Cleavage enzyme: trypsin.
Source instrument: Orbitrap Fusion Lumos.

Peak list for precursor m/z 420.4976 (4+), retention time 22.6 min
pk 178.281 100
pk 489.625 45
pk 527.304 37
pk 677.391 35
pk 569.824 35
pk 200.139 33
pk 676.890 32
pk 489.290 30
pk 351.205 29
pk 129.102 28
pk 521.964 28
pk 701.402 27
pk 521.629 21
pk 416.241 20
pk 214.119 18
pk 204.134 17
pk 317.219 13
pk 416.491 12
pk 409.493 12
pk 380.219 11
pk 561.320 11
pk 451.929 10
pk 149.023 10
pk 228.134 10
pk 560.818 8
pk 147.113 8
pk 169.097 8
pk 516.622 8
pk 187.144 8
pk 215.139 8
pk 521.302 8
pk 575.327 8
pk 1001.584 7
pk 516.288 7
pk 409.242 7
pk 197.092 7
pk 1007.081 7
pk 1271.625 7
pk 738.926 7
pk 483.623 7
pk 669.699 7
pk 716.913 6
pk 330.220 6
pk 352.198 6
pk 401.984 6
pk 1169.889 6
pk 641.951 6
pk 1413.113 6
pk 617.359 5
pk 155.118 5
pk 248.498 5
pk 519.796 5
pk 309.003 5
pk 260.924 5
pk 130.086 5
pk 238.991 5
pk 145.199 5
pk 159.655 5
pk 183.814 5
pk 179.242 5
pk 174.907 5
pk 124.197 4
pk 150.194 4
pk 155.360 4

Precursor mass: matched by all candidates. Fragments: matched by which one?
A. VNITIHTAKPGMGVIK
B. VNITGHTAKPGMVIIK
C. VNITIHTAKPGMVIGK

It's C: VNITIHTAKPGMVIGK.

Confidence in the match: confident
Labelled peaks: 129.102 = y1-H2O; 130.086 = y1-NH3; 147.113 = y1; 197.092 = b2-NH3; 204.134 = y2; 214.119 = b2; 317.219 = y3; 351.205 = y7^2; 352.198 = int TIH; 380.219 = y11^3; 416.241 = p-NH3^4; 416.491 = p-NH3^4 13C; 489.290 = y14^3; 489.625 = y14^3 13C; 527.304 = y15^3; 560.818 = y11-H2O^2; 561.320 = y11-H2O^2 13C; 569.824 = y11^2; 617.359 = y12-H2O^2; 676.890 = y13^2; 677.391 = y13^2 13C; 701.402 = y7; 1001.584 = y10